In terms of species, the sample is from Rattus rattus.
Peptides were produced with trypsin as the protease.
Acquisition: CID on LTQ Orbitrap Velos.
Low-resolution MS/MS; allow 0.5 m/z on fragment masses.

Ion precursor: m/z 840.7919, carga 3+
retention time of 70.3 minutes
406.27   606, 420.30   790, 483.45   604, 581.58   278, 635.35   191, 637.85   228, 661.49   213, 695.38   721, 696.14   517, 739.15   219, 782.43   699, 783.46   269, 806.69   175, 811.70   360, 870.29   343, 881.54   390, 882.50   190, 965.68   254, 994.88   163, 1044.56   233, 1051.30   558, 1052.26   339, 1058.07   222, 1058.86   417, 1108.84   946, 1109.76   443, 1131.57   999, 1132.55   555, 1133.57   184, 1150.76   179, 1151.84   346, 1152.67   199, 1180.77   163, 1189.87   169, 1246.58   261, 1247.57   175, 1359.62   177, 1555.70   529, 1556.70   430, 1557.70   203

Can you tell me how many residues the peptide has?
It has 17 residues.

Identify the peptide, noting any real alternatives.
[iTRAQ8plex]-DLK[iTRAQ8plex]PVLDSYVFNDGSSR (confidence 0.99)

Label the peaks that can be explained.
y(4) at 406.27 | b(1) at 420.30 | b(3)^2+ at 483.45 | b(5)^2+ at 581.58 | y(6) at 635.35 | b(6)^2+ at 637.85 | b(8)^2+ at 739.15 | y(7) at 782.43 | y(7) iso1 at 783.46 | b(9)-H2O^2+ at 811.70 | b(10)^2+ at 870.29 | y(8) at 881.54 | y(8) iso1 at 882.50 | b(3) at 965.68 | y(15)^2+ at 994.88 | y(9) at 1044.56 | y(16)^2+ at 1051.30 | b(13)^2+ at 1058.07 | y(10) at 1131.57 | y(10) iso1 at 1132.55 | y(11) at 1246.58 | y(11) iso1 at 1247.57 | y(12) at 1359.62 | y(14) at 1555.70 | y(14) iso1 at 1556.70

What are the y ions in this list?
y4, y6, y7, y8, y9, y10, y11, y12, y14, y15 and y16.

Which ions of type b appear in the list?
b1, b3, b5, b6, b8, b10 and b13.